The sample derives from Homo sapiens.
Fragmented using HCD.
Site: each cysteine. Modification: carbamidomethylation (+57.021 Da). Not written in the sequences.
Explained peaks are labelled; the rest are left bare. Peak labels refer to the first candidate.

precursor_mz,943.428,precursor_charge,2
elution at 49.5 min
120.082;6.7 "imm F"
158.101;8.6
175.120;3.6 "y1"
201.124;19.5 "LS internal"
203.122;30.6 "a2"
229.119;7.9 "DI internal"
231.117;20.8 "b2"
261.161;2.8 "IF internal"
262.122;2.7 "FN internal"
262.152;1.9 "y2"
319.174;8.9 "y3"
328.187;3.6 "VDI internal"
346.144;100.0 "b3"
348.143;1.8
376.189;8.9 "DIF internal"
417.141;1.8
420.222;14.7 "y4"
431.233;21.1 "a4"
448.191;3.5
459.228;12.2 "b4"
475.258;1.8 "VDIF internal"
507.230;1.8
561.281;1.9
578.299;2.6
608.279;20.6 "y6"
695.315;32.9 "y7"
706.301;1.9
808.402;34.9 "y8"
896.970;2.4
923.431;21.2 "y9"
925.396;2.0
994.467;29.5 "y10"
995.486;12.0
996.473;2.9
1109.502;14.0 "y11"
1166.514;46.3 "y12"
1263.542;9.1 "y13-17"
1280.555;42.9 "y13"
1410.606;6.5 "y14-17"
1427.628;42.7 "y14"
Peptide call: MVDIFNGDADLSGMTGSR
Posterior probability: 99%
Modified residues: none; Matched intensity: 93%; Bond coverage: 15 of 17; Protein: Serpin B3 (SERPINB3, P29508); Residues: 304-321; Taxon: Homo sapiens; Neutral mass: 1884.841 Da; Order not shown by the fragments: M1-V2, G13-M14